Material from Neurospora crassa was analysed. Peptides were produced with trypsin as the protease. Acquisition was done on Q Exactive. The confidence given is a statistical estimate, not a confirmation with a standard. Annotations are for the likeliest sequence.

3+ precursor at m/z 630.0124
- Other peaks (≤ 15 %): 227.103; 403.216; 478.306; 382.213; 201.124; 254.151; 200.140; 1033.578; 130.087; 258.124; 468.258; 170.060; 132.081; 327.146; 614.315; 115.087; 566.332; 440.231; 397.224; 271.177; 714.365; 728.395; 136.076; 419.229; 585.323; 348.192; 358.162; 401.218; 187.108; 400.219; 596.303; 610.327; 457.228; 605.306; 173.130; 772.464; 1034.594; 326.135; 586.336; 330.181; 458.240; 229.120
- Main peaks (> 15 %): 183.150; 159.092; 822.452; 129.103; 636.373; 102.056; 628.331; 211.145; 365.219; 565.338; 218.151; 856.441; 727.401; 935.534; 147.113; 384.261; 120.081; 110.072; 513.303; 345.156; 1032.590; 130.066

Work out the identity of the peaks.
147.113 y1, 218.151 y2, 365.219 y3, 478.306 y4, 565.338 y5, 636.373 y6, 822.452 y7, 935.534 y8, 1032.590 y9, 271.177 b3, 384.261 b4, 513.303 b5, 628.331 b6, 727.401 b7, 856.441 b8, 129.103 y1-H2O, 130.087 y1-NH3, 200.140 y2-H2O, 201.124 y2-NH3, 348.192 y3-NH3, 403.216 y7-NH3++, 254.151 b3-NH3, 115.087 a2, 183.150 internal PI-CO, 211.145 internal PI, 227.103 internal EP, 229.120 internal VE, 258.124 internal WA, 327.146 internal WAS-H2O, 345.156 internal WAS, 358.162 internal IED, 397.224 internal PIW, 419.229 internal ASLF, 457.228 internal IEDV, 458.240 internal IWAS, 468.258 internal PIWA, 102.056 E immonium, 120.081 F immonium, 159.092 W immonium

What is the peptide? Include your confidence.
AAKIEDVEPIWASLFAK - 99%

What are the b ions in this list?
b3, b4, b5, b6, b7 and b8.

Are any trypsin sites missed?
Cleavage was missed after K3, for a total of 1.

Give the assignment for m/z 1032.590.
m/z 1032.590: y9, the last 9 residues (PIWASLFAK), charge 1+.

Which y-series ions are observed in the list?
y1, y2, y3, y4, y5, y6, y7, y8 and y9.